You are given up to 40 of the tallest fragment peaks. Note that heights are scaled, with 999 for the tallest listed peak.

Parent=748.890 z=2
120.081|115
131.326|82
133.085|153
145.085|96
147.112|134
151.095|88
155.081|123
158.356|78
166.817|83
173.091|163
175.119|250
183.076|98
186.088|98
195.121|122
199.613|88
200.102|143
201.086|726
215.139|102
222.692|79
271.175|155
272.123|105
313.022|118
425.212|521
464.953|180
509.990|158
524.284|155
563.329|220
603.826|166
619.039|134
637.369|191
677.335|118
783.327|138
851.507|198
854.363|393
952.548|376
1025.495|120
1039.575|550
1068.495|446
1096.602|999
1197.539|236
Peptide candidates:
- AEAQGSTTLLVSYR selected as M+1 (prob. 90%)
PTMs: none; Elemental formula: C64H106N18O23; Monoisotopic mass: 1494.7678 Da; Bonds covered: 10 of 13; Protein match: Nuclear pore membrane glycoprotein 210 (NUP210, Q8TEM1); Position in protein: 612-625; Organism: Homo sapiens; Observed mass: 1495.765 Da (M+1 peak); Order not fixed by the main ion series: A1-E2, T8-L9, S12-Y13
Peaks accounted for: {"y10": 1096.602, "b2": 201.086, "y9": 1039.575, "y3": 425.212, "y8": 952.548, "y1": 175.119, "y7": 851.507, "y5": 637.369, "y11-H2O^2": 603.826, "a2": 173.091, "y4": 524.284, "int AQ": 200.102, "b3": 272.123, "int TL": 215.139, "int QG": 186.088, "b2-H2O": 183.076}

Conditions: Species sampled: Homo sapiens. Peptides were generated by digestion with trypsin. The data were collected using HCD fragmentation.